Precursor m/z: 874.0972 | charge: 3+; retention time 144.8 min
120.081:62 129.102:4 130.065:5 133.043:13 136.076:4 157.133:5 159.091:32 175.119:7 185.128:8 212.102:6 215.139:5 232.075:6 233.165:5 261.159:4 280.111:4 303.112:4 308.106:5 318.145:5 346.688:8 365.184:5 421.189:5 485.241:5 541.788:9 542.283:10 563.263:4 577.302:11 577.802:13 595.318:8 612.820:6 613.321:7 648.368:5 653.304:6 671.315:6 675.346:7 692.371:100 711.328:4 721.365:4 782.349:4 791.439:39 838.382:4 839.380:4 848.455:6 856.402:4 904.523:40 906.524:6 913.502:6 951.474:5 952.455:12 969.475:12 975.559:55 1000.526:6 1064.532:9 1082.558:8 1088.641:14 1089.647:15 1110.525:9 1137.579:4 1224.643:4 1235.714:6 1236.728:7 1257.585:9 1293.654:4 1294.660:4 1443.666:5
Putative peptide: FNTSIRDFEFWLSEAEGLLAM[Oxidation]K (high)
Elemental formula: C120H178N28O36S; Matched intensity: 22%; Bond coverage: 7 of 21; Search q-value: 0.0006; Protein: Spectrin alpha chain, erythrocytic 1 (Spta1, P08032); Species: Mus musculus; Neutral mass: 2619.270 Da; Order taken from the database: F1-E9, S13-E14, A15-E16, G17-L19, A20-K22
Peak assignments: imm(F) (120.081); y1-H2O (129.102); imm(W) (159.091); y3 (365.184); y6 (648.368); y8 (848.455); y9-CH4SO (913.502); y10-CH4SO (1000.526); y10 (1064.532); b9 (1110.525); b10 (1257.585); b11 (1443.666)

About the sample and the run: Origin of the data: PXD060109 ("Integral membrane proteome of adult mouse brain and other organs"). The biological source of the sample is Mus musculus. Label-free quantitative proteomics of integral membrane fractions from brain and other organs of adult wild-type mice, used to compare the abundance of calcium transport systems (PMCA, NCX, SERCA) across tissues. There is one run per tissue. Sample details: genotype: wild type; material: lung; extract: integral membrane fraction (carbonate-extracted); time: adult. Proteins were cut into peptides with trypsin.